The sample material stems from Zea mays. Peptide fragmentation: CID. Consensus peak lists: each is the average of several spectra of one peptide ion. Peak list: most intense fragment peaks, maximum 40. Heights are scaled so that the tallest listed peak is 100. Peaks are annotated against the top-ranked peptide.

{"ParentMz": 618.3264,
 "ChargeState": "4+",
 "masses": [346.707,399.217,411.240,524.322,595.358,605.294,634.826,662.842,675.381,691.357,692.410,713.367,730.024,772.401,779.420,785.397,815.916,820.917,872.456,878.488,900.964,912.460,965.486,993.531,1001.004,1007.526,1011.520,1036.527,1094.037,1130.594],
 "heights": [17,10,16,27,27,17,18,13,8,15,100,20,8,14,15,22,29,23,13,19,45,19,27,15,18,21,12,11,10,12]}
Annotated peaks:
y3 +VHR	411.240
y4 +I	524.322
y5 +A	595.358
y6 +P	692.410
y6(2+)	346.707
y9 +DSV	993.531
y10 +H	1130.594
y13(2+) +YLH	772.401
y14(2+) +S	815.916
y15(2+) +L	872.456
y16(2+) +G	900.964
y17(2+) +E	965.486
y18(2+) +A	1001.004
y19(2+) +A	1036.527
y19(3+)	691.357
y20(2+) +D	1094.037
b4	399.217
y6-NH3	675.381
Best hit: VALDAAEGLSYLHHDSVPAIVHR
Confidence in the match: 99%
Elemental formula: C110H172N32O33
Calculated mass: 2469.2765 Da
Backbone bonds with an ion: 14 of 22
Residues the ladder does not order: V1-L3, Y11-H13, D15-V17, V21-R23